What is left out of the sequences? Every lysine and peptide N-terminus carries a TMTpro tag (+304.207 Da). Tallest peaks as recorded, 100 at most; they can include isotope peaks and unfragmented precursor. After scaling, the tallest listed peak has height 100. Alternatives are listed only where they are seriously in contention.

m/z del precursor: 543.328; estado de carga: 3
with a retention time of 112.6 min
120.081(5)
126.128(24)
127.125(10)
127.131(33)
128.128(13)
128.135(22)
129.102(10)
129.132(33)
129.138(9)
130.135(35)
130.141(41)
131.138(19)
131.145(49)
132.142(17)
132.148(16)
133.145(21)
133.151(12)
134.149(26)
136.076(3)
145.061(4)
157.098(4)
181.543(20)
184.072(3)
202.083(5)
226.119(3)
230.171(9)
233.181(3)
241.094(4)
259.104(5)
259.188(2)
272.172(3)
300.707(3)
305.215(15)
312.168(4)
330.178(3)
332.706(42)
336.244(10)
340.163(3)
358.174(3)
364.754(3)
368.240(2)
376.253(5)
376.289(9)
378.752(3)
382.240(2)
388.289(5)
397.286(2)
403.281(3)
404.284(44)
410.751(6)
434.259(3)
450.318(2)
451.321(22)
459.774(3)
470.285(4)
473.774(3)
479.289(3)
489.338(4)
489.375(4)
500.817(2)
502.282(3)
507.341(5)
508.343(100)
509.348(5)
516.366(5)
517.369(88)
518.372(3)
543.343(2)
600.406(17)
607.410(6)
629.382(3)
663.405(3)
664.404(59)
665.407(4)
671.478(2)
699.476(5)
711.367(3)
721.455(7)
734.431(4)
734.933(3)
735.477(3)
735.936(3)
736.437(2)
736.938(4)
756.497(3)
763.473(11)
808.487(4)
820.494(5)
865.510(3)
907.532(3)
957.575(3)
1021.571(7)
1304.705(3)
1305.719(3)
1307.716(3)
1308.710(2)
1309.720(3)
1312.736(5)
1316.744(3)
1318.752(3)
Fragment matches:
y1: 451.321
y2: 508.343
y3: 607.410
y5: 721.455
y6: 808.487
y7: 865.510
b1: 404.284
b2: 517.369
b3: 664.404
b4: 763.473
b5: 820.494
b6: 907.532
b8: 1021.571
b3-CH4SO: 600.406
b4-CH4SO: 699.476
b5-CH4SO: 756.497
b8-CH4SO: 957.575
a1: 376.289
a2: 489.375
a4: 735.477
internal VG-CO: 129.102
internal GS: 145.061
internal VG: 157.098
internal GSG-H2O: 184.072
internal GSG: 202.083
internal GSGG: 259.104
cleaved tag: 305.215
tag reporter: 126.128
tag reporter: 127.125
tag reporter: 127.131
tag reporter: 128.128
tag reporter: 128.135
tag reporter: 129.132
tag reporter: 129.138
tag reporter: 130.135
tag reporter: 130.141
tag reporter: 131.138
tag reporter: 131.145
tag reporter: 132.142
tag reporter: 132.148
tag reporter: 133.145
tag reporter: 133.151
tag reporter: 134.149
y2 isotope: 509.348
b2 isotope: 518.372
b3 isotope: 665.407
Possible peptides:
#1 VIM[Oxidation]VGSGGVGK, 99%
Mods: oxidation on M3
Molecular formula: C59[13C]14H128N14[15N]4O20S
Calculated mass: 1626.9624 Da
Explained intensity: 77%
Backbone bonds with an ion: 9 of 10
Order not fixed by the main ion series: none

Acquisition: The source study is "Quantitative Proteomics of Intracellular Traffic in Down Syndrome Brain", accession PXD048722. The sample analysed here came from Mus musculus. Sample conditions: strain: Ts65Dn x B6C3F1 offspring; material: cerebral cortex synaptic fraction; extract: Triton-insoluble synaptic fraction. Enzyme used for proteolysis: trypsin. The instrument in this experiment was Orbitrap Fusion.